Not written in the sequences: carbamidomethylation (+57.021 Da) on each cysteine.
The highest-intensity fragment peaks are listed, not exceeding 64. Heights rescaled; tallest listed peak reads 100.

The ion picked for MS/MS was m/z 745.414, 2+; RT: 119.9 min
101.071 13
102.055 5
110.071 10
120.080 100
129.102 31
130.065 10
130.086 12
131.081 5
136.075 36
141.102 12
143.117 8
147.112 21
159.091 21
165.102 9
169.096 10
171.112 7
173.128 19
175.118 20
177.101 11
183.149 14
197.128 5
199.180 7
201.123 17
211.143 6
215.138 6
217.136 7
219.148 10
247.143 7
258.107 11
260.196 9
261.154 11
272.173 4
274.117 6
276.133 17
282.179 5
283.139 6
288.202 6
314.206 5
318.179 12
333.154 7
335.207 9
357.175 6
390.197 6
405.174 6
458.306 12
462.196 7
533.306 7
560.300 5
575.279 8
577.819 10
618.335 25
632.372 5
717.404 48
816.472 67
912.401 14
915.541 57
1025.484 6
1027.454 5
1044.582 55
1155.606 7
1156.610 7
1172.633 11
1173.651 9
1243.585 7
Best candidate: LGFQEVVVCGILR
Chance of being right: 50%
Other candidates: LGFQEVVVCGLLR (confidence 50%)
These differ only by I and L, which have the same mass.
Measured neutral mass: 1488.813 Da
Fragment assignments (first sequence): y1 175.118, y2 288.202, y4 458.306, y5 618.335, y6 717.404, y7 816.472, y8 915.541, y9 1044.582, y10 1172.633, b2 171.112, b3 318.179, b5 575.279, y10-NH3 1155.606, y10-H2O²⁺ 577.819, a2 143.117, int. QE 258.107, int. FQ 276.133, int. GFQ 333.154, int. QEV 357.175, int. FQE 405.174, int. GFQE 462.196, imm. Q 101.071, imm. E 102.055, imm. F 120.080, y10-NH3 iso1 1156.610

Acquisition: For digestion, trypsin was used. Peptides were fragmented with HCD and the spectra were recorded on Q Exactive HF.